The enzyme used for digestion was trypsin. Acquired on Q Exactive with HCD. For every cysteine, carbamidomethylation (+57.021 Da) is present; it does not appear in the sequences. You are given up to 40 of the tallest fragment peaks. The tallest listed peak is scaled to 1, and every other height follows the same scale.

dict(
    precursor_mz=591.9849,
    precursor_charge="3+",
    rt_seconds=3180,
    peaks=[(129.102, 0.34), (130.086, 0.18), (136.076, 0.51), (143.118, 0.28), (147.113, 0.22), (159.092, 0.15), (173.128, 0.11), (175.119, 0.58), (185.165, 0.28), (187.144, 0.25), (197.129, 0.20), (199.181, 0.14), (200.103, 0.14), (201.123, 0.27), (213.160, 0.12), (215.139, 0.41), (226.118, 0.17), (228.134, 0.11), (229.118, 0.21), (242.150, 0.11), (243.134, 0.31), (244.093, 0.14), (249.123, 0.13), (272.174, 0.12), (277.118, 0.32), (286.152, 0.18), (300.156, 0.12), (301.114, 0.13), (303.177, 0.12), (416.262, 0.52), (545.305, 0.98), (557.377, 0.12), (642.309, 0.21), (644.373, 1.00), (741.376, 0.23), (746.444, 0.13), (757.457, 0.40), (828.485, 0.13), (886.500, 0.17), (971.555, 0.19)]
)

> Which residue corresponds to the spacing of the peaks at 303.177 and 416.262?
Spacing 113.085 -> leucine or isoleucine (L/I), residue mass 113.084.

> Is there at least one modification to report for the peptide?
No, nothing to report.

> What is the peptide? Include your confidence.
1) VGDQIEVFEIVEIQR, near certain

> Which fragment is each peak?
mz,ion
175.119,y(1)
303.177,y(2)
416.262,y(3)
545.305,y(4)
644.373,y(5)
757.457,y(6)
886.500,y(7)
642.309,b(6)
741.376,b(7)
286.152,y(2)-NH3
129.102,a(2)
185.165,internal IV-CO
201.123,internal EV-CO
213.160,internal IV
215.139,internal IE-CO
229.118,internal EV
242.150,internal QI
243.134,internal IE
244.093,internal DQ
249.123,internal FE-CO
277.118,internal FE
301.114,internal GDQ

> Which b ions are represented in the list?
b6 and b7.